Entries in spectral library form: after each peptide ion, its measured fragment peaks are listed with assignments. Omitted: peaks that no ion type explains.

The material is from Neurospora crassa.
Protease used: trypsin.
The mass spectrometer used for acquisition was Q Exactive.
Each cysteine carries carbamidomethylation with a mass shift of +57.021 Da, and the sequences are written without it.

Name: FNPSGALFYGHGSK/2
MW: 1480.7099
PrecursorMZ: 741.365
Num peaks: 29
110.072 271 immonium H
120.081 999 immonium F
129.103 439 y1-H2O
130.087 141 y1-NH3
136.076 190 immonium Y
147.113 176 y1
224.104 96 internal PSG-H2O
234.125 51 a2
242.113 153 internal PSG
242.150 213 internal GAL
245.094 171 b2-NH3
262.119 263 b2
291.168 153 y3
313.151 198 internal PSGA
398.196 30 y7²⁺
410.215 37 y4-H2O
426.234 118 internal PSGAL
428.224 141 y4
485.246 191 y5
490.252 36 y9²⁺
610.806 51 y12²⁺
648.311 262 y6
795.382 314 y7
908.469 213 y8
979.489 39 y9
1018.509 45 y10-H2O
1036.525 175 y10
1123.554 153 y11
1220.592 138 y12
Confidence: near certain, 99%

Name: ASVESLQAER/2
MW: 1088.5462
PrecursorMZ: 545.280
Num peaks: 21
101.072 181 immonium Q
102.056 202 immonium E
131.082 159 a2
141.066 77 b2-H2O
157.109 47 y1-H2O
158.093 292 y1-NH3
159.077 244 b2
175.120 970 y1
240.135 490 b3-H2O
286.148 186 y2-H2O
287.135 50 y2-NH3
304.161 77 y2
358.169 50 y3-NH3
375.200 176 y3
486.231 59 y4-NH3
503.258 353 y4
616.336 264 y5
703.375 999 y6
814.400 206 y7-H2O
832.417 890 y7
931.480 155 y8
Confidence: near certain, 99%

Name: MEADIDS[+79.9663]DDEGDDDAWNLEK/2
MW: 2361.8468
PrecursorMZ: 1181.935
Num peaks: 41
102.055 61 immonium E
104.053 276 immonium M
129.103 232 y1-H2O
130.087 158 y1-NH3
147.113 260 y1
159.077 39 internal AD-CO
159.092 211 immonium W
187.071 69 internal AD
200.139 73 internal NL-CO
201.123 167 internal DI-CO
228.135 115 internal NL
229.118 117 internal DI
233.096 498 a2
258.146 259 y2-H2O
261.091 999 b2
276.155 239 y2
298.105 163 internal EAD-H2O
300.156 71 internal ADI
302.100 38 internal DEG
316.115 230 internal EAD
332.128 287 b3
344.147 33 internal DID
357.176 53 internal NLE
372.169 39 internal AWN
389.240 222 y3
415.183 48 internal ADID
417.125 27 internal DDEG
429.141 63 b4-H2O
429.201 40 internal EADI
447.155 564 b4
503.283 386 y4
560.239 45 b5
672.339 27 y5-NH3
689.363 184 y5
760.399 123 y6
875.423 72 y7
990.461 60 y8
1162.510 96 y10
1291.555 33 y11
1406.582 35 y12
1705.640 32 y15-H3PO4
Confidence: near certain, 99%